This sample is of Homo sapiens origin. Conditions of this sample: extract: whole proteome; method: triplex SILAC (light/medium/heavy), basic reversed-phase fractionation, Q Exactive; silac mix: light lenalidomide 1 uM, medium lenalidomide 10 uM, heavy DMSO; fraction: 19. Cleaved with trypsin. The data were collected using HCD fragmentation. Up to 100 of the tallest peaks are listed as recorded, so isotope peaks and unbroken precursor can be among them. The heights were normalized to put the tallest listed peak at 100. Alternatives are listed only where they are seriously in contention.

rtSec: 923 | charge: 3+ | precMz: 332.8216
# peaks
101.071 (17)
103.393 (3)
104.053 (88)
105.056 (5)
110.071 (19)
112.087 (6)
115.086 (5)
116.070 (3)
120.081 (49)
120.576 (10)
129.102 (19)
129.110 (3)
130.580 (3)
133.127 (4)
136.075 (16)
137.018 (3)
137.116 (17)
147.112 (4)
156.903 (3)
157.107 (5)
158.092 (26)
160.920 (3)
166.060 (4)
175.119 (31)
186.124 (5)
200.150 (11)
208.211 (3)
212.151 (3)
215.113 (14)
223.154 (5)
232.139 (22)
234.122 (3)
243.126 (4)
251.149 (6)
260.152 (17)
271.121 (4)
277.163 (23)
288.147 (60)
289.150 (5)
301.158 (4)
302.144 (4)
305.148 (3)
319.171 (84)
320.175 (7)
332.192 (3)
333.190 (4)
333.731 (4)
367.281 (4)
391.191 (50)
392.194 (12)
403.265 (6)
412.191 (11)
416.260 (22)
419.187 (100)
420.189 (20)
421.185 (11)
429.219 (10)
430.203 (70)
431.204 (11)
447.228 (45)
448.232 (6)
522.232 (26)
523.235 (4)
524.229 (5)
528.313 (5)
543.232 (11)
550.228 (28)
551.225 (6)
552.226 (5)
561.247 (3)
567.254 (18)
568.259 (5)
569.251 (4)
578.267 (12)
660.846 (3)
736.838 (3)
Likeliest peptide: RMMMQSGR (high, 99%)
Elemental formula: C37H69N15O11S3
Monoisotopic mass: 995.4463 Da
Precursor mass error: -3.3 ppm
Matched intensity: 69%
Backbone bonds with an ion: 6 of 7
Precursor neutral mass: 995.443 Da
Residues whose order the peaks leave open: R1-M2
Identified fragments: 419.187 b3, 104.053 imm M, 319.171 y3, 430.203 y4-NH3, 288.147 b2, 391.191 a3, 447.228 y4, 175.119 y1, 550.228 b4, 158.092 y1-NH3, 522.232 a4, 232.139 y2, 420.189 b3 13C, 101.071 imm Q, 260.152 a2, 215.113 y2-NH3, 578.267 y5, 392.194 a3 13C, 431.204 y4-NH3 13C, 429.219 y4-H2O, 320.175 y3 13C, 448.232 y4 13C, 112.087 imm R-NH3, 105.056 imm M 13C, 289.150 b2 13C, 157.107 y1-H2O, 523.235 a4 13C, 271.121 b2-NH3, 301.158 y3-H2O, 302.144 y3-NH3, 561.247 y5-NH3, 129.110 a1